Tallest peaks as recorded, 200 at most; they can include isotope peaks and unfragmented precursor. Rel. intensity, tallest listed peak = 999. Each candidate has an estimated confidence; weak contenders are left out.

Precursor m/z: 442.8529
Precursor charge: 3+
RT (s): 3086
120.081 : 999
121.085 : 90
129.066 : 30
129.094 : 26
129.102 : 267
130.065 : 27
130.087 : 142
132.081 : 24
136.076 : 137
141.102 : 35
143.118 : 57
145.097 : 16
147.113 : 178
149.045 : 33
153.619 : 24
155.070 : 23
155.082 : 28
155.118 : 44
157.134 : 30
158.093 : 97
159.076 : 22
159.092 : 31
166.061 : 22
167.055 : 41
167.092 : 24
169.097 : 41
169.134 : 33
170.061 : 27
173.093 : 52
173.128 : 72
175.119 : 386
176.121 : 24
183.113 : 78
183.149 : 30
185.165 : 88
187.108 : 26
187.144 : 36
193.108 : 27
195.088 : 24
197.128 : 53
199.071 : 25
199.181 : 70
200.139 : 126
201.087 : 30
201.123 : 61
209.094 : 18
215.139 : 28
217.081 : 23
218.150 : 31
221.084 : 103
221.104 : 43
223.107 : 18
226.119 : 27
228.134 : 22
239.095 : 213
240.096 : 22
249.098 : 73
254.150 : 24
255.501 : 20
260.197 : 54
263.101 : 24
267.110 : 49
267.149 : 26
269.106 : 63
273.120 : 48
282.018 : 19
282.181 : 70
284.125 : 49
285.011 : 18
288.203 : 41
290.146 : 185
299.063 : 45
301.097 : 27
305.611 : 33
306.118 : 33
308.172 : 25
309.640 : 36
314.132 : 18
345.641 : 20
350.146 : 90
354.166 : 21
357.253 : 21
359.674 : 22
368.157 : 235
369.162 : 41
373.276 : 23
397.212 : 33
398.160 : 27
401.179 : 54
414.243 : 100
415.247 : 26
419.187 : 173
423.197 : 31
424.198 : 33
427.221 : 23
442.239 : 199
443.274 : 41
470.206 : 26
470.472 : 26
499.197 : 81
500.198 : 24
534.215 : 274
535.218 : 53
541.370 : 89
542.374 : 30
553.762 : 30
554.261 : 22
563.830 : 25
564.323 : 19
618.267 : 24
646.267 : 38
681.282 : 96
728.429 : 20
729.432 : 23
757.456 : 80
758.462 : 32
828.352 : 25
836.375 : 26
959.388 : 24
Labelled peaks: imm F (120.081) | y1+ (175.119) | y4+ (534.215) | b3+ (368.157) | y2+ (290.146) | y3+ (419.187) | y1-NH3+ (158.093) | y5+ (681.282) | imm F iso1 (121.085) | b3-H2O+ (350.146) | b4+ (499.197) | internal EH-H2O (249.098) | internal HM (269.106) | y3-H2O+ (401.179) | y4+ iso1 (535.218) | internal EH (267.110) | y2-NH3+ (273.120) | b3+ iso1 (369.162) | b5+ (646.267) | y6+ (828.352) | y7+ (959.388) | b4+ iso1 (500.198) | y1+ iso1 (176.121) | a5+ (618.267) | internal FD (263.101)
Candidate peptides:
* TEHMFFDEDR 99%
Molecular formula: C57H79N15O20S; Monoisotopic mass: 1325.5347 Da; Measured neutral mass: 1325.537 Da; Order not shown by the fragments: T1-H3

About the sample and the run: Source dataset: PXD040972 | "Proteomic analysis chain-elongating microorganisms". Recorded for this sample: organism: Clostridium kluyveri-dominated enrichment culture; material: cell pellet; medium: mineral medium. The sample was digested using trypsin. Spectra were recorded on Q Exactive using HCD fragmentation.